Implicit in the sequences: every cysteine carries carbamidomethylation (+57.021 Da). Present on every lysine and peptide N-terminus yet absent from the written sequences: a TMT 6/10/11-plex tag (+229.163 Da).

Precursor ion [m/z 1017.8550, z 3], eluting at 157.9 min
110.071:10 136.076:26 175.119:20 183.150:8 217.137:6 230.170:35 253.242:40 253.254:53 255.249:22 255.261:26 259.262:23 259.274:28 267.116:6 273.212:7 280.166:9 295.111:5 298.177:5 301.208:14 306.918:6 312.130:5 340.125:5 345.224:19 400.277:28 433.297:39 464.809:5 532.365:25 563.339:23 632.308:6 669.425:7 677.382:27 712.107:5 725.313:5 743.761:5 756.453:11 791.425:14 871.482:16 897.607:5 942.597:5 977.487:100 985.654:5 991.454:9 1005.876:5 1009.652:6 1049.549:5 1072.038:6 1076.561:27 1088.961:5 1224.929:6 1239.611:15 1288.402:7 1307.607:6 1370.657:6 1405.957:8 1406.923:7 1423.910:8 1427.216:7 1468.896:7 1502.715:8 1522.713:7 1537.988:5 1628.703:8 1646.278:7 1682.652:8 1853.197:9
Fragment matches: y2+ 433.297 | y3+ 532.365 | y4+ 669.425 | y5+ 756.453 | y6+ 871.482 | b1+ 301.208 | b2+ 400.277 | b3+ 563.339 | b4+ 677.382 | b5+ 791.425 | b7+ 977.487 | b8+ 1076.561 | b9+ 1239.611 | b10+ 1370.657 | a1+ 273.212 | internal-YM-CO 267.116 | internal-PLS-H2O 280.166 | internal-YM 295.111 | internal-PLS 298.177 | internal-DSH 340.125 | immonium H 110.071 | immonium Y 136.076 | cleaved tag 230.170
Best candidate: AVYNNADVYMLDDPLSAVDSHVGK
How sure: 0.99
Modified residues: only the fixed ones
Formula: C129[13C]8H213N31[15N]2O43S
Calculated monoisotopic mass: 3050.5425 Da
Mass error: +0.2 ppm
Species: Mytilus galloprovincialis
Residues whose order the peaks leave open: A6-D7, L11-V18, G23-K24

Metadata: The specimen is from Mytilus galloprovincialis. The sample: material: oocytes; multiplexed conditions: seawater control, DMSO 1.5 M, ethylene glycol 1.5 M, each cryoprotectant with flash freezing or monitored slow freezing; fraction: 4. The enzyme used for digestion was trypsin. MS instrument: LTQ Orbitrap Elite.